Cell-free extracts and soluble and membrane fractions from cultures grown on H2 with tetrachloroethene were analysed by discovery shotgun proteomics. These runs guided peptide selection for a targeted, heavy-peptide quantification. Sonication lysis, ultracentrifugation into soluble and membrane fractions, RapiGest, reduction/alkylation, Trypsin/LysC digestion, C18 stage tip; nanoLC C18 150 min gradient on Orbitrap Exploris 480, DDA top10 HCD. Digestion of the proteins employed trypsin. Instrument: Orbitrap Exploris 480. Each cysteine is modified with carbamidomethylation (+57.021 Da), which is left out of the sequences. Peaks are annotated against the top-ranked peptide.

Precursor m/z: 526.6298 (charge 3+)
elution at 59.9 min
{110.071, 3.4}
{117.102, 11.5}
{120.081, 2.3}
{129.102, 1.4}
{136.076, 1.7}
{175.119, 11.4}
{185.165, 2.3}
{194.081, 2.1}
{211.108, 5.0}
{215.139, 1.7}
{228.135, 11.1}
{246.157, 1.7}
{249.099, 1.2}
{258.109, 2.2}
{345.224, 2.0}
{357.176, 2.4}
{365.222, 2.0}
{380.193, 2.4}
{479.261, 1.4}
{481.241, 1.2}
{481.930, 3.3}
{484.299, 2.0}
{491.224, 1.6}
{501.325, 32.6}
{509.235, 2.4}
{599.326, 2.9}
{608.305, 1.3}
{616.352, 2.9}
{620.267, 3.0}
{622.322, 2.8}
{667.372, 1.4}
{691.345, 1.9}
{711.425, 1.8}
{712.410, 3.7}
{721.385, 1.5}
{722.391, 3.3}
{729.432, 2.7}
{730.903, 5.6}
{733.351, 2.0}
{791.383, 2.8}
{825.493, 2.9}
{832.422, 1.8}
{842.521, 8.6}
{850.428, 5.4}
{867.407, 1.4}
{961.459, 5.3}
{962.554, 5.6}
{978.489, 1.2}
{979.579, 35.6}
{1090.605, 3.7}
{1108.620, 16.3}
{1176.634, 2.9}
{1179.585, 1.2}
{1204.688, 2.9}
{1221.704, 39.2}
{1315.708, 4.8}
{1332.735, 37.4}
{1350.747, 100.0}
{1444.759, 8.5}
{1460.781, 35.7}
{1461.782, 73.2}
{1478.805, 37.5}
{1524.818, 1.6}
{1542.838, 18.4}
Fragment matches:
| m/z | ion |
|---|---|
| 175.119 | y1 |
| 501.325 | y4 |
| 616.352 | y5 |
| 729.432 | y6 |
| 365.222 | y6^2 |
| 842.521 | y7 |
| 979.579 | y8 |
| 1108.620 | y9 |
| 1221.704 | y10 |
| 1350.747 | y11 |
| 1478.805 | y12 |
| 228.135 | b2 |
| 357.176 | b3 |
| 484.299 | y4-NH3 |
| 599.326 | y5-NH3 |
| 711.425 | y6-H2O |
| 712.410 | y6-NH3 |
| 825.493 | y7-NH3 |
| 962.554 | y8-NH3 |
| 1090.605 | y9-H2O |
| 1204.688 | y10-NH3 |
| 1332.735 | y11-H2O |
| 1461.782 | y12-NH3 |
| 730.903 | y12-H2O^2 |
| 211.108 | b2-NH3 |
| 832.422 | b7-NH3 |
| 258.109 | int. QE |
| 380.193 | int. LEH |
| 479.261 | int. HLID |
| 509.235 | int. ELEH |
| 110.071 | imm H |
ID: VQELEHLIDGLRR, high, 99%
Mods: none | Formula: C68H116N22O21 | Calculated mass: 1576.8685 Da | Matched intensity: 77% | Bond coverage: 10 of 12 | Residues the ladder does not order: G10-R12